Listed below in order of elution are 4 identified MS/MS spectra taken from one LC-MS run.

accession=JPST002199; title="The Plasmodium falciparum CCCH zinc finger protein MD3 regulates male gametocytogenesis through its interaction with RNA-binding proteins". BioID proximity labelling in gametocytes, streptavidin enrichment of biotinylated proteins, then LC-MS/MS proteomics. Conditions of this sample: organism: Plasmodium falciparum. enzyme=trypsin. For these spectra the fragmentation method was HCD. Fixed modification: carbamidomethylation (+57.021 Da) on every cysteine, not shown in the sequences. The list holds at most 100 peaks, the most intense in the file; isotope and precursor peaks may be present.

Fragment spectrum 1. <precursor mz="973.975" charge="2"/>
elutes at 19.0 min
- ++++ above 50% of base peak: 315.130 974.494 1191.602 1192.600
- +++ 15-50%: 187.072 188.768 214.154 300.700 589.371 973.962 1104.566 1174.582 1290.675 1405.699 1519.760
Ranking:
1. GEQLNDVSADNNTSNKLK: 90%
Observed mass: 1945.935 Da
Residues the ladder does not order: G1-E2, A9-T13, S14-K18
Interpreted peaks: b2 187.072; b3 315.130; y5 589.371; y10 1104.566; y11-NH3 1174.582; y11 1191.602; y11 13C 1192.600; y12 1290.675; y13 1405.699; y14 1519.760

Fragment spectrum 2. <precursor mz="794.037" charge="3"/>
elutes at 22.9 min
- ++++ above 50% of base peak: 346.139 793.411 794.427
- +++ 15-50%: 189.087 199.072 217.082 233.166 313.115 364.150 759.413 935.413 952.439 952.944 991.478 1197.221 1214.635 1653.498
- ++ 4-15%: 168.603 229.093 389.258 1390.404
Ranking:
1. DTFINNTNDMNNNINQQNKK: 90%
Observed mass: 2379.089 Da
Residues the ladder does not order: D1-T2, N5-M10, N11-I14, N15-Q17, N18-K20
Interpreted peaks: a2 189.087; b2-H2O 199.072; b2 217.082; int. NN 229.093; b3-H2O 346.139; b3 364.150; y3 389.258; y6 759.413; y16++ 952.439; y16++ 13C 952.944; y10 1214.635

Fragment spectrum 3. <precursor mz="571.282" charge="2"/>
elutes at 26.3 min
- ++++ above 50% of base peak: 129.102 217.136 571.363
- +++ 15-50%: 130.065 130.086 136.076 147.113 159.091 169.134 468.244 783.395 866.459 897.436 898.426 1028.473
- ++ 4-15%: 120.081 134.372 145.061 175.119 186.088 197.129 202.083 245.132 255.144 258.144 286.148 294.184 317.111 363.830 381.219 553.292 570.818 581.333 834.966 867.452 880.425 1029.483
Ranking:
1. IMNSDISSFK: 99%
Observed mass: 1140.549 Da
Residues the ladder does not order: S4-D5
Interpreted peaks: imm F 120.081; y1-H2O 129.102; y1-NH3 130.086; y1 147.113; a2 217.136; b2 245.132; y2 294.184; int. NSD 317.111; y3 381.219; y4 468.244; y5 581.333; y7 783.395; y8-NH3 880.425; y8 897.436; y9 1028.473; y9 13C 1029.483

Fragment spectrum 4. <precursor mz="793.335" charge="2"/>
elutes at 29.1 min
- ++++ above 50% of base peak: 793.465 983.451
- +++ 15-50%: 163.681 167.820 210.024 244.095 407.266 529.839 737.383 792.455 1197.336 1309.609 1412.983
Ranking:
1. ENNNMDMSNEFIK: 90%
Observed mass: 1584.655 Da
Residues the ladder does not order: E1-N2, N3-M5, D6-M7, S8-E10, F11-K13
Interpreted peaks: b2 244.095; y3 407.266; y6 737.383; y8 983.451